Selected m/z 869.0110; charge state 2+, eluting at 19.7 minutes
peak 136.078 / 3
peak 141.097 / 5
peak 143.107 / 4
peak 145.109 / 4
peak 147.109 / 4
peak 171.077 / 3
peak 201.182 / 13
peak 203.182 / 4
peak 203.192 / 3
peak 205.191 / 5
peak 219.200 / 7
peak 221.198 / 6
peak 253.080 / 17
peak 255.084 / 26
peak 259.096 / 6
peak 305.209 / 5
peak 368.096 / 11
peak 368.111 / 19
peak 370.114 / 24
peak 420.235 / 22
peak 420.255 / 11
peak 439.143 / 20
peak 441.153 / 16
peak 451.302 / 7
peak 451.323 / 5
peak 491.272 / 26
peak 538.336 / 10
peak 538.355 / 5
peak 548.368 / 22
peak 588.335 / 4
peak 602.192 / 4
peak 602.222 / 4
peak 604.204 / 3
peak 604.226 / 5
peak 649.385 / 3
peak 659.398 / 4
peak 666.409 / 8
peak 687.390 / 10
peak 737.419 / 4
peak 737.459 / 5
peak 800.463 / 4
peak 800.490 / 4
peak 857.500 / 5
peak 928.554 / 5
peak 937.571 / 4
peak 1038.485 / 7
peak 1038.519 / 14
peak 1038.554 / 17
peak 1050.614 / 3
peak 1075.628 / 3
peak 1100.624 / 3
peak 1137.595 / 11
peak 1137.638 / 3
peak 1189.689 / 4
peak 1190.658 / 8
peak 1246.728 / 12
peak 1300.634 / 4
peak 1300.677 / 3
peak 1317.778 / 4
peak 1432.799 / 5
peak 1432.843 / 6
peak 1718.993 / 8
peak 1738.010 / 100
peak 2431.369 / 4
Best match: (itraq8)-DAPVIGAFNPK(itraq8)
Estimated confidence: 99%
Modifications: an iTRAQ 8-plex tag on the N-terminus and an iTRAQ 8-plex tag on K11; Monoisotopic mass: 1736.0082 Da; Matched intensity: 22%; Cleavages seen: 10 of 10; Protein: Ribonuclease (Ahy_B08g089080, A0A444XWM2)
Fragment matches: 451.323 [y1], 548.368 [y2], 1050.614 [y7], 1246.728 [y9], 1317.778 [y10], 659.398 [y10^2], 420.235 [b1], 491.272 [b2], 588.335 [b3], 687.390 [b4], 800.490 [b5], 857.500 [b6], 928.554 [b7], 1075.628 [b8], 305.209 [intact tag]

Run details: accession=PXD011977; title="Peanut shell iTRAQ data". Species sampled: Arachis hypogaea. Experimental condition: run type: fraction series; material: shell; extract: high-pH reversed-phase peptide fraction; itraq channels: mixed treatment conditions. The proteins were cleaved with trypsin. Tandem mass spectra were obtained on TripleTOF 5600.